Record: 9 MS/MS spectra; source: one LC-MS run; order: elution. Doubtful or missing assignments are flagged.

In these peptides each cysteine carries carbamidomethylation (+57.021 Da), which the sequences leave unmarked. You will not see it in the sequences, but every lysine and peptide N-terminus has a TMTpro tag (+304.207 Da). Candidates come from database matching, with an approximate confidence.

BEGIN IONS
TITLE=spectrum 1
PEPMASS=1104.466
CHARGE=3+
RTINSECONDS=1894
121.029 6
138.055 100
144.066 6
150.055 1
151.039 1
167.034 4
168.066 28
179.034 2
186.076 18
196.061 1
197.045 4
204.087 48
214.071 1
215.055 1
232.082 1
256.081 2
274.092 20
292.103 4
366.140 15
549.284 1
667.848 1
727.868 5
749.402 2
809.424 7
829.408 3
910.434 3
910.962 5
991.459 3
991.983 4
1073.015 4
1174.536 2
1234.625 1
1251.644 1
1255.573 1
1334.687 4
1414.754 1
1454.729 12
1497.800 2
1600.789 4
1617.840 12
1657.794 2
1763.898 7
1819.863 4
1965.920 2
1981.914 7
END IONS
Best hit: no reliable match

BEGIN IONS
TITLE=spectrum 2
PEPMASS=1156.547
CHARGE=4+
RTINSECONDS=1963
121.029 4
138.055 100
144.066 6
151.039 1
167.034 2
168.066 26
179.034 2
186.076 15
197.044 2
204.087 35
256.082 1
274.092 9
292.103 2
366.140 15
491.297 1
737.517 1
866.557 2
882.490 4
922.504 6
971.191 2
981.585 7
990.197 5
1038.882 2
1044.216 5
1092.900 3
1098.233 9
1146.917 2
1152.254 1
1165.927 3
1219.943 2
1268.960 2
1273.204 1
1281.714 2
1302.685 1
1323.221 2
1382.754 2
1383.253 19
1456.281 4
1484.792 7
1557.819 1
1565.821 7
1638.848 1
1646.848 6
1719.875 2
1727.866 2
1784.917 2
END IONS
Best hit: KEDALN(HexNAc4Hex5Fuc1NeuAc1)ETRESETK via the M+1 peak
Conf.: probable
Mods: an N-glycan of composition HexNAc4Hex5Fuc1NeuAc1 on N6; Theoretical neutral mass: 4621.1468 Da; Bond coverage: 3 of 13; Order taken from the database: A4-K14
Fragment annotation: b1+ at 737.517, b2+ at 866.557, b3+ at 981.585, b3++ at 491.297, HexNAc fragment at 138.055, HexNAc fragment at 144.066, HexNAc-2H2O at 168.066, HexNAc-H2O at 186.076, HexNAc at 204.087, NeuAc-H2O at 274.092, NeuAc at 292.103, HexHexNAc at 366.140, Y1+++ at 922.504, Y1+Fuc+++ at 971.191, Y2+++ at 990.197, Y2+Fuc+++ at 1038.882, Y3+++ at 1044.216, Y4+++ at 1098.233, Y5+++ at 1152.254, Y0++ at 1281.714, Y1++ at 1383.253, Y1+Fuc++ at 1456.281, Y2++ at 1484.792, Y2+Fuc++ at 1557.819, Y3++ at 1565.821, Y4++ at 1646.848, Y5++ at 1727.866

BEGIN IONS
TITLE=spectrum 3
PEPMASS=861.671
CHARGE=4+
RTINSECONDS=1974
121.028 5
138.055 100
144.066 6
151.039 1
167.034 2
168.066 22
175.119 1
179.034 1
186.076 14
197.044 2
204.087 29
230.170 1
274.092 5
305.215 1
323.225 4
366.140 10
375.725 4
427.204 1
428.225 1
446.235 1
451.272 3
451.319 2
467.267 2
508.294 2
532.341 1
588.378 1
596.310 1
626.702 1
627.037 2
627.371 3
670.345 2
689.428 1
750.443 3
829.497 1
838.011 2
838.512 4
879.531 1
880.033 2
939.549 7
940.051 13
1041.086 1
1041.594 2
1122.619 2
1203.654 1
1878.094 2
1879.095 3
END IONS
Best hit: QVIQNVTHK plus an N-glycan near 1769 Da; its composition is open
Conf.: probable
Fragment annotation: y1+ at 451.319, y2+ at 588.378, y3+ at 689.428, b2+ at 532.341, HexNAc fragment at 138.055, HexNAc fragment at 144.066, HexNAc-2H2O at 168.066, HexNAc-H2O at 186.076, HexNAc at 204.087, HexHexNAc at 366.140, Y1+++ at 626.702, Y0++ at 838.011, Y1++ at 939.549, Y2++ at 1041.086, Y1+ at 1878.094, tag ion at 305.215, Y1+++ 13C at 627.037, Y1+++ 13C2 at 627.371, Y0++ 13C at 838.512, Y1++ 13C at 940.051, Y2++ 13C at 1041.594, Y1+ 13C at 1879.095

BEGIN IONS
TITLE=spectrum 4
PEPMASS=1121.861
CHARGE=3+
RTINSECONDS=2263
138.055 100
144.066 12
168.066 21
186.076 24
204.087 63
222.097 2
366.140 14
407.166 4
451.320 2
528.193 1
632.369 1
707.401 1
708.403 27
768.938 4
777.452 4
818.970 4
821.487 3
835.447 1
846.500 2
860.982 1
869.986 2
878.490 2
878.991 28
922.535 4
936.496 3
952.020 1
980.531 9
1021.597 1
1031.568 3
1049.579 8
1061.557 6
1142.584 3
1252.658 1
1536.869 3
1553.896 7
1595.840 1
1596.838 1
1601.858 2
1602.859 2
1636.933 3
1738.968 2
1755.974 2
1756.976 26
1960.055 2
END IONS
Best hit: GGN(HexNAc5Hex4Fuc1)VTLPCK
Conf.: probable
Mods: an N-glycan of composition HexNAc5Hex4Fuc1 on N3; Theoretical neutral mass: 3362.5553 Da; Bond coverage: 5 of 8; Order taken from the database: G1-N3, P7-C8
Fragment annotation: y1+ at 451.320, y3+ at 708.403, y4+ at 821.487, y5+ at 922.535, y6+ at 1021.597, b4+ at 632.369, b6+ at 846.500, HexNAc fragment at 138.055, HexNAc fragment at 144.066, HexNAc-2H2O at 168.066, HexNAc-H2O at 186.076, HexNAc at 204.087, HexHexNAc at 366.140, Hex2HexNAc at 528.193, Y0++ at 777.452, Y1++ at 878.991, Y1+Fuc++ at 952.020, Y2++ at 980.531, Y3++ at 1061.557, Y4++ at 1142.584, Y0+ at 1553.896, Y1+ at 1756.976, Y2+ at 1960.055

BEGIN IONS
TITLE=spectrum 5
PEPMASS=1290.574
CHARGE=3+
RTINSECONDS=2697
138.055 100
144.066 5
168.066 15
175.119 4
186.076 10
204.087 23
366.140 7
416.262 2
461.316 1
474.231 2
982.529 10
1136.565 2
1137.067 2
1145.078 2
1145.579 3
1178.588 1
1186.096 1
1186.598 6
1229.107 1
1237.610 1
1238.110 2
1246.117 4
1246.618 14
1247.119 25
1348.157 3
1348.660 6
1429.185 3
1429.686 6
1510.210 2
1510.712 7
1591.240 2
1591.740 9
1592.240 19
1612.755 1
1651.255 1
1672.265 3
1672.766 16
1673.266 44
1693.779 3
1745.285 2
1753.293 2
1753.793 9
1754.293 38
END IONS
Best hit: not identified

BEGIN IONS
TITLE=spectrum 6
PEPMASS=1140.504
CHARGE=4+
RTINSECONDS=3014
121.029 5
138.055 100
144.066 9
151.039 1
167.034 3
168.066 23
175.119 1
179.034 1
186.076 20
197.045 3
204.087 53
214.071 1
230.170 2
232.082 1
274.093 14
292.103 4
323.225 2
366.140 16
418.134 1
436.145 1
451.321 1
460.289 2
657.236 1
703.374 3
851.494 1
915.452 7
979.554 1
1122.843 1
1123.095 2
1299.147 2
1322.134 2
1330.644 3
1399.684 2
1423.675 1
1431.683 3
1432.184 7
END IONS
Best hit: no peptide assigned

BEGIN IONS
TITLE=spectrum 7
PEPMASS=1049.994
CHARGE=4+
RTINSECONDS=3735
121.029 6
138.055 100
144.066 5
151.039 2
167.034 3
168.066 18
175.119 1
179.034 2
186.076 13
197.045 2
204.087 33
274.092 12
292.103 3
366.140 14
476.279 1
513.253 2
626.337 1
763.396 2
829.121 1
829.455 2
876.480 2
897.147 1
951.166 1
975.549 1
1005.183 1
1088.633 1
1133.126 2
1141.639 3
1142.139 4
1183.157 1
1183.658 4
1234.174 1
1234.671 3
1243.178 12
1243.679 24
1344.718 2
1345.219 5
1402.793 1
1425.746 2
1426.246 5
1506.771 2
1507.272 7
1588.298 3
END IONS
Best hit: NSFN(HexNAc4Hex5NeuAc1)ISNLLVLHLSHNR via the M+1 peak
Conf.: probable
Mods: an N-glycan of composition HexNAc4Hex5NeuAc1 on N4; Theoretical neutral mass: 4194.9386 Da; Bond coverage: 8 of 16; Order taken from the database: N1-I5, S6-L8, S14-N16
Fragment annotation: y1+ at 175.119, y4+ at 513.253, y5+ at 626.337, y6+ at 763.396, y7+ at 876.480, y8+ at 975.549, y9+ at 1088.633, y12+ at 1402.793, HexNAc fragment at 138.055, HexNAc fragment at 144.066, HexNAc-2H2O at 168.066, HexNAc-H2O at 186.076, HexNAc at 204.087, NeuAc-H2O at 274.092, NeuAc at 292.103, HexHexNAc at 366.140, Y1+++ at 829.121, Y0++ at 1141.639, Y1++ at 1243.178, Y2++ at 1344.718, Y3++ at 1425.746, Y4++ at 1506.771, Y1+++ 13C at 829.455, Y0++ 13C at 1142.139, Y1++ 13C at 1243.679, Y2++ 13C at 1345.219, Y3++ 13C at 1426.246, Y4++ 13C at 1507.272

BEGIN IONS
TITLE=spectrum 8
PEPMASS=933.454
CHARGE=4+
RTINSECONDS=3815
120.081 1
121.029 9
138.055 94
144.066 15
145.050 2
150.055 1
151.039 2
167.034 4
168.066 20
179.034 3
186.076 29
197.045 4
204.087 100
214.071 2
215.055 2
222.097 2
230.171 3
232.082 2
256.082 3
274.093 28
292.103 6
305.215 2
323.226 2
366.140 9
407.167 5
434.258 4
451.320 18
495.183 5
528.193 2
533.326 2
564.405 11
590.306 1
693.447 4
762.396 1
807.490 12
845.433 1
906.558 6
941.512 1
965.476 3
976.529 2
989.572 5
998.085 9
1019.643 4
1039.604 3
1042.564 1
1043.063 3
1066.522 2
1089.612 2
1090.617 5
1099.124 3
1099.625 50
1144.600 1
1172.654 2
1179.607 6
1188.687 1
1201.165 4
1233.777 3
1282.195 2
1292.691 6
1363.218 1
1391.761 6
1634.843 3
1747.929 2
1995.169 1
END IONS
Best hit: EVN(HexNAc4Hex3Fuc1NeuAc1)DTLLVNELK
Conf.: probable
Mods: an N-glycan of composition HexNAc4Hex3Fuc1NeuAc1 on N3; Theoretical neutral mass: 3729.7838 Da; Bond coverage: 9 of 11; Order taken from the database: N3-D4, T5-L6
Fragment annotation: y1+ at 451.320, y2+ at 564.405, y3+ at 693.447, y4+ at 807.490, y5+ at 906.558, y6+ at 1019.643, y8+ at 1233.777, b1+ at 434.258, b2+ at 533.326, b4+ at 762.396, b6+ at 976.529, b7+ at 1089.612, b8+ at 1188.687, b5-H2O+ at 845.433, HexNAc fragment at 138.055, HexNAc fragment at 144.066, HexNAc-2H2O at 168.066, HexNAc-H2O at 186.076, HexNAc at 204.087, NeuAc-H2O at 274.093, NeuAc at 292.103, HexHexNAc at 366.140, Hex2HexNAc at 528.193, Y0++ at 998.085, Y1++ at 1099.625, Y1+Fuc++ at 1172.654, Y2++ at 1201.165, Y3++ at 1282.195, Y4++ at 1363.218, Y0+ at 1995.169, tag ion at 305.215

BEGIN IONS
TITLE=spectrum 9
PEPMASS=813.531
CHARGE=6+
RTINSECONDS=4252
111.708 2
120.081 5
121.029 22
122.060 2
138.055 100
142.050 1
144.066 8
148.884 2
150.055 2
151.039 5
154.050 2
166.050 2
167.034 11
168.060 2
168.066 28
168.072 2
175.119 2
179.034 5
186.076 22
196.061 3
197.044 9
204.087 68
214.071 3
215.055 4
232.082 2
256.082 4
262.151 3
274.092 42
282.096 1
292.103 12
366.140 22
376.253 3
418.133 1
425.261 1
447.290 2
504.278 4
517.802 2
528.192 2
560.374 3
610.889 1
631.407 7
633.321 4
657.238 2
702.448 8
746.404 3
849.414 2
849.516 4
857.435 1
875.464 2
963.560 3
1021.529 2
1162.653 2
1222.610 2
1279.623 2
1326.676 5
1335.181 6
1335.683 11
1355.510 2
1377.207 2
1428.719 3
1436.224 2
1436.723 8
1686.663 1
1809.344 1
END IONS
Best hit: AALAAFNAQNN(HexNAc4Hex5NeuAc2)GSNFQLEEISR via the M+2 peak
Conf.: probable
Mods: an N-glycan of composition HexNAc4Hex5NeuAc2 on N11; Theoretical neutral mass: 4873.1254 Da; Bond coverage: 16 of 21; Order taken from the database: A8-Q9, S13-N14, F15-Q16, E19-I20
Fragment annotation: y1+ at 175.119, y2+ at 262.151, y4+ at 504.278, y5+ at 633.321, y6+ at 746.404, y8+ at 1021.529, y10+ at 1222.610, y11+ at 1279.623, b1+ at 376.253, b2+ at 447.290, b3+ at 560.374, b4+ at 631.407, b5+ at 702.448, b6+ at 849.516, b7+ at 963.560, b9+ at 1162.653, y7-NH3+ at 857.435, HexNAc fragment at 138.055, HexNAc fragment at 144.066, HexNAc-2H2O at 168.066, HexNAc-H2O at 186.076, HexNAc at 204.087, NeuAc-H2O at 274.092, NeuAc at 292.103, HexHexNAc at 366.140, Hex2HexNAc at 528.192, HexHexNAcNeuAc at 657.238, Y0++ at 1335.181, Y1++ at 1436.723, Imm-F at 120.081, Y0++ 13C at 1335.683

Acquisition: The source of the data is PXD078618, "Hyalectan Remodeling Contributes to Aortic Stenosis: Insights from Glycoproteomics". Taxonomy: Homo sapiens. Recorded for this sample: material: aortic valve leaflet; extract: guanidine HCl extract, glycopeptide enriched (HILIC-Z); multiplexed groups: control valve, noncalcified and calcified regions of diseased valve, pooled reference. enzyme=trypsin. Measured on Orbitrap Ascend (HCD).